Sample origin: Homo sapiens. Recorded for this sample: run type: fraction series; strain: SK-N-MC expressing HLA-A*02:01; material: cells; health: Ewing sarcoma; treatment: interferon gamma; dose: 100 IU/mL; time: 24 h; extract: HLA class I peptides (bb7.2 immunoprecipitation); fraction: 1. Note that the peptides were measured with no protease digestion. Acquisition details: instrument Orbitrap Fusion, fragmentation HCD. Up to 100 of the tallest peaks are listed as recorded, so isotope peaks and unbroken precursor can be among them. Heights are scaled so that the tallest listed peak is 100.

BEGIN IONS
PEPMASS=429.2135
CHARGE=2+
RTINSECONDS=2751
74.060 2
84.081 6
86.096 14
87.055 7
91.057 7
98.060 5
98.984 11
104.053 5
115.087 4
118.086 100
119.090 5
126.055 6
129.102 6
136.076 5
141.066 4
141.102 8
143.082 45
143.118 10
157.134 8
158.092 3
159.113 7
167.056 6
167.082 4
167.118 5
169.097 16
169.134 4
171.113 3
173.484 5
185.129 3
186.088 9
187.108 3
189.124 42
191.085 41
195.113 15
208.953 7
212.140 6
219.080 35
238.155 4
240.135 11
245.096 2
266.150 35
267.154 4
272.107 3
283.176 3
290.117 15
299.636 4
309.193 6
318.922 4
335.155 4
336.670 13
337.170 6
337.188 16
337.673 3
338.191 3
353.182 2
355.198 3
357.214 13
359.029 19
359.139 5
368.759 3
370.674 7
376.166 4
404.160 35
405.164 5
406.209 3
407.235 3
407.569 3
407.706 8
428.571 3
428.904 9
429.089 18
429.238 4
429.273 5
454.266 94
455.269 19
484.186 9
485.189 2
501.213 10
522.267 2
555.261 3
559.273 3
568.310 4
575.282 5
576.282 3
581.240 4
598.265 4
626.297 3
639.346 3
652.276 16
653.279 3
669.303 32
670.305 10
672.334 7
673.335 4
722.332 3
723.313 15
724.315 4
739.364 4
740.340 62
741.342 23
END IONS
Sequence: SMANPPAAV
Posterior probability: 0.99
PTMs: none
Molecular formula: C36H60N10O12S
Explained intensity: 72%
Cleavages seen: 7 of 8
Protein: Cytoplasmic dynein 1 heavy chain 1 (DYNC1H1, Q14204)
Protein positions: 3309-3317
Taxon: Homo sapiens
Precursor neutral mass: 856.412 Da
Residues whose order the peaks leave open: S1-M2
Fragment annotation: imm(N) = 87.055, imm(M) = 104.053, AA-CO internal = 115.087, y(1) = 118.086, y(1) isotope = 119.090, PA-CO internal = 141.102, AA internal = 143.082, AN-CO internal = 158.092, PP-CO internal = 167.118, PA internal = 169.097, y(2)-H2O = 171.113, AN internal = 186.088, y(2) = 189.124, a(2) = 191.085, PP internal = 195.113, b(2) = 219.080, PAA internal = 240.135, PPA internal = 266.150, PPA internal isotope = 267.154, b(3)-H2O = 272.107, b(3) = 290.117, PPAA internal = 337.188, PPAA internal isotope = 338.191, y(4) = 357.214, a(4) = 376.166, b(4) = 404.160, b(4) isotope = 405.164, y(5) = 454.266, y(5) isotope = 455.269, b(5)-NH3 = 484.186, b(5)-NH3 isotope = 485.189, b(5) = 501.213, y(6) = 568.310, b(6)-NH3 = 581.240, b(6) = 598.265, y(7) = 639.346, b(7)-NH3 = 652.276, b(7)-NH3 isotope = 653.279, b(7) = 669.303, b(7) isotope = 670.305, b(8)-H2O = 722.332, b(8)-NH3 = 723.313, b(8)-NH3 isotope = 724.315, b(8) = 740.340, b(8) isotope = 741.342